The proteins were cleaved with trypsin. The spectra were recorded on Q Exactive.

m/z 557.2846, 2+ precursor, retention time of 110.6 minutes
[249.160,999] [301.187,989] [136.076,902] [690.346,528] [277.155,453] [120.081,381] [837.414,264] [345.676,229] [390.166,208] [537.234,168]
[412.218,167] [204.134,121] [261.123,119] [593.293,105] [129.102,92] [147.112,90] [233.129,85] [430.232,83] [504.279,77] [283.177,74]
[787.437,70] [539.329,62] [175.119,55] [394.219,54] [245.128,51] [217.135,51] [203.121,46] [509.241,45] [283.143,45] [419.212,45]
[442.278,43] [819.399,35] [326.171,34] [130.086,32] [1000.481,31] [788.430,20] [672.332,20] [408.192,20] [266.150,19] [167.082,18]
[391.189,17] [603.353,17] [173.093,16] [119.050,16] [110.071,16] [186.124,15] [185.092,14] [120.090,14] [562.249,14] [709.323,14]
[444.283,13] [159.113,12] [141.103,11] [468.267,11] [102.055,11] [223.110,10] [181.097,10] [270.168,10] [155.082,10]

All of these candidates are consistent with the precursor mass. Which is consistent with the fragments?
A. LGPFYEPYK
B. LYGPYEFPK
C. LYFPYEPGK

Option: C; peptide: LYFPYEPGK.

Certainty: very high
Fragment ions:
m/z 102.055: imm. E
m/z 120.081: imm. F
m/z 129.102: y_1-H2O+
m/z 130.086: y_1-NH3+
m/z 136.076: imm. Y
m/z 147.112: y_1+
m/z 155.082: int(PG)
m/z 186.124: y_2-H2O+
m/z 204.134: y_2+
m/z 217.135: int(FP-CO)
m/z 233.129: int(PY-CO)
m/z 245.128: int(FP)
m/z 249.160: a_2+
m/z 261.123: int(PY)
m/z 277.155: b_2+
m/z 283.177: y_3-H2O+
m/z 301.187: y_3+
m/z 345.676: y_6++
m/z 390.166: int(PYE)
m/z 408.192: int(YFP)
m/z 412.218: y_4-H2O+
m/z 419.212: y_7++
m/z 430.232: y_4+
m/z 537.234: int(FPYE)
m/z 593.293: y_5+
m/z 672.332: y_6-H2O+
m/z 690.346: y_6+
m/z 819.399: y_7-H2O+
m/z 837.414: y_7+
m/z 1000.481: y_8+